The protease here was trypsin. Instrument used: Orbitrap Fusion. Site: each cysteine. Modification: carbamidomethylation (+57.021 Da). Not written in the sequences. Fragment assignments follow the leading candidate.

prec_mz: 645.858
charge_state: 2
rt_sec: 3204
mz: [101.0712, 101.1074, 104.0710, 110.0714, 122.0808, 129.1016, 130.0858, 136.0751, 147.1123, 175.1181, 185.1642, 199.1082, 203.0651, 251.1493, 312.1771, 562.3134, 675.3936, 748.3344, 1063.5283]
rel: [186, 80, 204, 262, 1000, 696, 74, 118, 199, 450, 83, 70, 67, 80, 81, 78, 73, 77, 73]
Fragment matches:
175.1181  y1
110.0714  imm H
312.1771  y2
101.1074  a1
562.3134  y4
675.3936  y5
1063.5283  y8
Ranked matches:
1. KVDCILHLHR [high, 99%]
Modifications: only the fixed ones; Calculated monoisotopic mass: 1289.7027 Da; Matched intensity: 28%; Bond coverage: 5 of 9; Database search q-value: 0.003